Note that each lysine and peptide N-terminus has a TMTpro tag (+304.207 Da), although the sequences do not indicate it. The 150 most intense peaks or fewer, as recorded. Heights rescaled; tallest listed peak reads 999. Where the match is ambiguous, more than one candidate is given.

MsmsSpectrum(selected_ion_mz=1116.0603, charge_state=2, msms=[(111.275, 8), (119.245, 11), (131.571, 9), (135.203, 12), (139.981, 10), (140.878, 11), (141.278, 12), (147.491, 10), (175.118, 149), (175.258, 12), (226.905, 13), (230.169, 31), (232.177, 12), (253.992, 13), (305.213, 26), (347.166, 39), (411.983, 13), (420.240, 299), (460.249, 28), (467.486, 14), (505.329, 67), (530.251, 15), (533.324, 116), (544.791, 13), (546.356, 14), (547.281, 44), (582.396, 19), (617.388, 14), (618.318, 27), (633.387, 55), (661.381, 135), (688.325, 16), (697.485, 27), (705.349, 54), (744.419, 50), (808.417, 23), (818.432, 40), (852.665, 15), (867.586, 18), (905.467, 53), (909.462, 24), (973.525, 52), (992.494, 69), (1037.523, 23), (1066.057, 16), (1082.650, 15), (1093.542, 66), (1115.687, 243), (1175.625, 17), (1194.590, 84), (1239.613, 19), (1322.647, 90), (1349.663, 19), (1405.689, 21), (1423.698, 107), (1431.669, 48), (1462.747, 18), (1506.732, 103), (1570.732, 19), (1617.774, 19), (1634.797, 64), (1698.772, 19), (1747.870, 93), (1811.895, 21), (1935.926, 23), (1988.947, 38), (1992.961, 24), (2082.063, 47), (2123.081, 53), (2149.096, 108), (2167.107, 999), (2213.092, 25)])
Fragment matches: 175.118 -> y1, 347.166 -> y3, 460.249 -> y4, 547.281 -> y5, 618.318 -> y6, 705.349 -> y7, 818.432 -> y8, 905.467 -> y9, 992.494 -> y10, 1093.542 -> y11, 1194.590 -> y12, 1322.647 -> y13, 1423.698 -> y14, 1570.732 -> y15, 420.240 -> b1, 533.324 -> b2, 661.381 -> b3, 808.417 -> b4, 909.462 -> b5, 1037.523 -> b6, 1239.613 -> b8, 530.251 -> y5-17, 688.325 -> y7-17, 1405.689 -> y14-18, 1506.732 -> y15-64, 1634.797 -> y16-64, 1747.870 -> y17-64, 744.419 -> b4-64, 973.525 -> b6-64, 1175.625 -> b8-64, 505.329 -> a2, 633.387 -> a3, 305.213 -> intact tag
Call: DIQM(ox)TQTTSSLSASLGDR
Confidence: confident
Mods: oxidation on M4; Calculated mass: 2230.1072 Da; Precursor mass error: -0.5 ppm; Explained intensity: 51%; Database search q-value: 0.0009; Neutral mass: 2230.106 Da

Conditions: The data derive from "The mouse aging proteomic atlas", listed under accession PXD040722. The material is from Mus musculus. Conditions of this sample: strain: C57BL/6J; genotype: wild type; mixed in run: ages 6, 15, 24 and 30 months. Protease used: trypsin. Instrument = Orbitrap Fusion Lumos.